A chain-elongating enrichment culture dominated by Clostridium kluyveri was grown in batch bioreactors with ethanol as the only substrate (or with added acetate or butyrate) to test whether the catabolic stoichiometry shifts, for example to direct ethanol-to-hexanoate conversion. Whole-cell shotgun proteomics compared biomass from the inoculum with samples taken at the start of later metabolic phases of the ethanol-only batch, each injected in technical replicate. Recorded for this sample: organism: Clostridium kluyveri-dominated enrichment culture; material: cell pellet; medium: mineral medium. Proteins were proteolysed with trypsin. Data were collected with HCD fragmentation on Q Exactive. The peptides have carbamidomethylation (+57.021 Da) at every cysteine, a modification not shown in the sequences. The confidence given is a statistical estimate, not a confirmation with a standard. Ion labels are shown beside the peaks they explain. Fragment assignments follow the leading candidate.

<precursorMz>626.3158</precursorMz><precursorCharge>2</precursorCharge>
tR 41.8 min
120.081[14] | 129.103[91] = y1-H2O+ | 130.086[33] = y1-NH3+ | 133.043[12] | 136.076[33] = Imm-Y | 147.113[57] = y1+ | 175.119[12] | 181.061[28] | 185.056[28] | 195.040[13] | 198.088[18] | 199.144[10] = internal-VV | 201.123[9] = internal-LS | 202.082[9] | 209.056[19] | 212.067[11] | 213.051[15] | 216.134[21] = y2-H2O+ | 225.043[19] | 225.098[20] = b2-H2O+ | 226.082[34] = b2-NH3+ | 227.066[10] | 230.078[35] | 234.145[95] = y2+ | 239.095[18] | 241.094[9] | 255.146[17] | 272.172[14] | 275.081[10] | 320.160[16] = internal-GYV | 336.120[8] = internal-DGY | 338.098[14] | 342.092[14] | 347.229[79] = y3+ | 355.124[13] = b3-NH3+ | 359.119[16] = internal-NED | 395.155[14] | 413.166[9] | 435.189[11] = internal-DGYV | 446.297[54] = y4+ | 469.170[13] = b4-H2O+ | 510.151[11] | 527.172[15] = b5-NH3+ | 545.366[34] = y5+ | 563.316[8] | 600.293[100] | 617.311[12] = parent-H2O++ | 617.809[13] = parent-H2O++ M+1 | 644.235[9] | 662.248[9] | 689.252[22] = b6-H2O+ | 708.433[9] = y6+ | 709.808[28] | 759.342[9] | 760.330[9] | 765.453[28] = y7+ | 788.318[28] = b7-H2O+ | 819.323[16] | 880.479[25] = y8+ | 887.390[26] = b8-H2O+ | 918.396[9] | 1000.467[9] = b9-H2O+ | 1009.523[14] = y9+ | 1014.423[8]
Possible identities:
* QNEDGYVVLSK 0.99
PTMs: none; Formula: C54H86N14O20; Error: +2.2 ppm; Matched intensity: 59%; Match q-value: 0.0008; Observed mass: 1250.617 Da